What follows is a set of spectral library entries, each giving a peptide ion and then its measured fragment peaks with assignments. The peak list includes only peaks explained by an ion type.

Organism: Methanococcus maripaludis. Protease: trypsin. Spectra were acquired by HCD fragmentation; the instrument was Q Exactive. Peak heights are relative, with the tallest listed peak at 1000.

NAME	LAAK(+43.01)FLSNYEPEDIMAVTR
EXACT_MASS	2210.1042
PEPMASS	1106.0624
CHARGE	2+
# mz	rel. int.	label
175.120	101	y1
185.129	146	b2
243.146	115	int. AK(+43.01)
256.166	90	b3
261.161	48	int. FL
276.167	155	y2
314.183	82	int. AAK(+43.01)
375.237	98	y3
390.215	74	int. AK(+43.01)F
410.241	67	b4-17
415.235	38	int. IMAV
427.267	116	b4
446.273	136	y4
461.253	42	int. AAK(+43.01)F
557.310	168	b5-17
574.337	61	b5
577.314	150	y5
670.394	66	b6-17
690.399	331	y6
805.427	85	y7
1031.521	1000	y9
1142.554	60	y10-18
1160.564	411	y10
1323.629	352	y11
1420.644	45	y12-17
1437.671	293	y12
1507.684	69	y13-17
1524.704	654	y13
1620.763	52	y14-17
1637.789	346	y14
1767.841	42	y15-17
1784.859	279	y15
//
How sure: strong, 90%

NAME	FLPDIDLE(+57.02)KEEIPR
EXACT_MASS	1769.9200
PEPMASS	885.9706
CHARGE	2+
# mz	rel. int.	label
175.119	350	y1
185.093	198	int. PD-28
213.088	1000	int. PD
233.165	603	a2
255.146	83	y2-17
261.161	186	b2
272.172	835	y2
326.172	373	int. LPD
385.257	304	y3
441.199	786	int. PDID
514.300	253	y4
554.284	197	int. PDIDL
643.342	415	y5
747.379	226	y12-17^2
755.891	140	y12^2
771.439	279	y6
814.444	282	b7
940.475	206	y7-17
957.502	362	y7
1053.559	185	y8-17
1070.587	237	y8
1168.588	364	y9-17
1185.614	300	y9
1281.675	128	y10-17
1298.703	98	y10
1396.694	102	y11-17
1493.751	251	y12-17
1510.774	140	y12
//
How sure: strong, 85%
Competing matches: FLPDIDLEK(+57.02)EEIPR (very weak, 5%)

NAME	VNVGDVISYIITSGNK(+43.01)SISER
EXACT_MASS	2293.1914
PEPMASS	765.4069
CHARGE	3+
# mz	rel. int.	label
175.120	183	y1
186.124	275	a2
197.092	187	b2-17
214.119	1000	b2
215.140	99	int. IT
223.108	74	int. SY-28
251.103	70	int. SY
272.125	179	int. VGD
313.188	94	b3
346.177	62	int. ISY-18
364.186	149	int. ISY
371.193	72	int. VGDV
385.209	62	int. GDVI
386.167	88	int. NVGD
391.194	311	y3
467.224	62	b5-18
468.211	145	b5-17
477.271	89	int. ISYI
485.236	99	b5
504.280	145	y4
567.279	101	b6-17
584.305	100	b6
591.311	574	y5
697.388	92	b7
762.410	97	y6
859.428	75	y7-17
876.452	107	y7
916.448	190	y8-17
929.474	90	b9-18
930.466	148	b9-17
933.477	397	y8
947.488	178	b9
1003.479	222	y9-17
1020.508	464	y9
1043.538	70	b10-17
1104.529	282	y10-17
1121.556	696	y10
1217.616	209	y11-17
1234.640	331	y11
1347.723	80	y12
//
How sure: strong, 90%